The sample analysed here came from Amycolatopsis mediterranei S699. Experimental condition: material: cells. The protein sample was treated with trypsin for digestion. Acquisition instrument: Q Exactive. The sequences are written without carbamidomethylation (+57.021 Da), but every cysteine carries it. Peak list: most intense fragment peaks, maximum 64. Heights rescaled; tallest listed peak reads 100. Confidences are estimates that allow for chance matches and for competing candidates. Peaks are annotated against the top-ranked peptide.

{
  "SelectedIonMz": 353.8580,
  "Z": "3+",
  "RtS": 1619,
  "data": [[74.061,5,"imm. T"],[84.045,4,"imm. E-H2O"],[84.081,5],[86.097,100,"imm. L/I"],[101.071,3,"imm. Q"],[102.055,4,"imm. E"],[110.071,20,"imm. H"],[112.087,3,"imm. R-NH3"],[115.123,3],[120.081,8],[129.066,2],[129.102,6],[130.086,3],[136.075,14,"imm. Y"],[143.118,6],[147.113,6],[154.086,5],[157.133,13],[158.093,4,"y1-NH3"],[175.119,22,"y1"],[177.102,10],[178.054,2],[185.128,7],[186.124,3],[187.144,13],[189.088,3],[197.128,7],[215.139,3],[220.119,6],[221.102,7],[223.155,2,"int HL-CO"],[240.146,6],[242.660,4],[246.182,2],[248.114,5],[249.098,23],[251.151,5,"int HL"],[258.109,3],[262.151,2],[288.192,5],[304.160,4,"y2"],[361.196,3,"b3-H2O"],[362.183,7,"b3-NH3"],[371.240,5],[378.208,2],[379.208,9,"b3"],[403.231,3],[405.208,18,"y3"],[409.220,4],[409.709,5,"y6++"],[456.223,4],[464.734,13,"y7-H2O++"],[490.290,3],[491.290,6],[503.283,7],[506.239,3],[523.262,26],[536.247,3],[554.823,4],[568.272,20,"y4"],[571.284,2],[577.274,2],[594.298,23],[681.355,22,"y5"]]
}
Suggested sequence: LQHLYTER
Confidence: 99%
Competing matches: nothing close
Molecular formula: C47H74N14O14
Calculated mass: 1058.5509 Da
Cleavages seen: 6 of 7
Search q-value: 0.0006
Protein's organism: Amycolatopsis mediterranei